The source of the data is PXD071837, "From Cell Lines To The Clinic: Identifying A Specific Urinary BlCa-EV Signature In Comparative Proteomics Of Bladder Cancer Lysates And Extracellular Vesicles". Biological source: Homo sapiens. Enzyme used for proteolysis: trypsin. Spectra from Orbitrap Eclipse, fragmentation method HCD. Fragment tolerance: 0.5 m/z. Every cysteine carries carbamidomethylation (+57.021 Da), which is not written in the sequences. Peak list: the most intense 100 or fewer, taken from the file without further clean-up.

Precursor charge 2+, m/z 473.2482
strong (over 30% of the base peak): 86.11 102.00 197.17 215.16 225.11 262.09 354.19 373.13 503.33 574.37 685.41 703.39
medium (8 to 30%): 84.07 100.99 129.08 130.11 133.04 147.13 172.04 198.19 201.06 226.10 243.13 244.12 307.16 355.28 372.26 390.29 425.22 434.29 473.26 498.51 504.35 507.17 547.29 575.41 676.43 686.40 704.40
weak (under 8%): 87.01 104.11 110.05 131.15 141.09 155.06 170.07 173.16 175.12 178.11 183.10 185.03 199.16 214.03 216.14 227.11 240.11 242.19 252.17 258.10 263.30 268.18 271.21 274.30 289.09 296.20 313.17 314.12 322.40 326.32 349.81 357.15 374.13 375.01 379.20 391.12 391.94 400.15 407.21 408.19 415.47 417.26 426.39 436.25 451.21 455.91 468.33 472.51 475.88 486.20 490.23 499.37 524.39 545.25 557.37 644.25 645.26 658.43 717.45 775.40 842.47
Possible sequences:
1. EIEALQDK: 0.99
Monoisotopic mass: 944.4815 Da; Precursor error: +0.4 ppm; Intensity explained: 50%; Bonds covered: 6 of 7; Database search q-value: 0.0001; From protein: Extracellular sulfatase Sulf-1 (SULF1, Q8IWU6); Position in protein: 649-656; Neutral mass: 944.482 Da; Residues whose order the peaks leave open: E1-I2
Assignments: L/I immonium = 86.11, a1 = 102.00, y1-18 = 129.08, y1 = 147.13, a2 = 215.16, b2-18 = 225.11, b2 = 243.13, y2 = 262.09, b3-18 = 354.19, b3-18 iso1 = 355.28, b3 = 372.26, y3 = 390.29, y3 iso1 = 391.12, b4-18 = 425.22, b4-18 iso1 = 426.39, y4 = 503.33, y4 iso1 = 504.35, y5-17 = 557.37, y5 = 574.37, y5 iso1 = 575.41, y6 = 703.39, y6 iso1 = 704.40